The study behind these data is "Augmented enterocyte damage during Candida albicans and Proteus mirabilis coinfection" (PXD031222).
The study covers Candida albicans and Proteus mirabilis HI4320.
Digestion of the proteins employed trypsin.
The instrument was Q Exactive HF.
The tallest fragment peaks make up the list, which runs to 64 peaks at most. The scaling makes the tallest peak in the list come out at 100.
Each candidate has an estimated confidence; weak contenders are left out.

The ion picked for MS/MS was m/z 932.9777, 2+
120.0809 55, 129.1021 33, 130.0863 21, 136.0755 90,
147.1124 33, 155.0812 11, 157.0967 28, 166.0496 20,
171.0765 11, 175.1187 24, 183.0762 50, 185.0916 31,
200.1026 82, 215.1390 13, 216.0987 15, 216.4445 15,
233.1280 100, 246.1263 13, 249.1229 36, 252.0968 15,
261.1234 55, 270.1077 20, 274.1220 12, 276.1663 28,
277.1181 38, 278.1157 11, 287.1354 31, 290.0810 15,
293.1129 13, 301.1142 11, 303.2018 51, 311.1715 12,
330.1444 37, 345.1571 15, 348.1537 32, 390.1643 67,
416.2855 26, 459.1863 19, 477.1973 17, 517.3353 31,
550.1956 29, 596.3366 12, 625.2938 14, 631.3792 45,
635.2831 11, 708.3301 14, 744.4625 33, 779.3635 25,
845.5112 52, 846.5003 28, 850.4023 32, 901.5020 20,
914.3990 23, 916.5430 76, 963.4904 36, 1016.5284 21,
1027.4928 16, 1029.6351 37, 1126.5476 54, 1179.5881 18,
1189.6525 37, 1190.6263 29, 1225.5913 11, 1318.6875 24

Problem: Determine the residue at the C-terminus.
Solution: Lysine, symbol K.

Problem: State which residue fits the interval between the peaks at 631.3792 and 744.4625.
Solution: Measured gap 113.0833 versus residue mass 113.0841: a match to leucine or isoleucine (L/I).

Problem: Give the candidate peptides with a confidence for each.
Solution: AQSPYEC[Carbamidomethyl]LATLNTLGVK
Confidence: 99%

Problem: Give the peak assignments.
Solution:
129.10,y1-H2O
130.09,y1-NH3
136.08,imm Y
147.11,y1
183.08,b2-NH3
200.10,b2
270.11,b3-NH3
287.14,b3
303.20,y3
330.14,internal-SPY-H2O
345.16,internal-C[Carbamidomethyl]LA
348.15,internal-SPY
390.16,internal-PYE
416.29,y4
477.20,internal-SPYE
517.34,y5
550.20,internal-PYEC[Carbamidomethyl]
631.38,y6
744.46,y7
845.51,y8
916.54,y9
1029.64,y10
1189.65,y11
1318.69,y12

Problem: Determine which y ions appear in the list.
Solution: y1, y3, y4, y5, y6, y7, y8, y9, y10, y11 and y12.

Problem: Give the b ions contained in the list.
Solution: b2 and b3.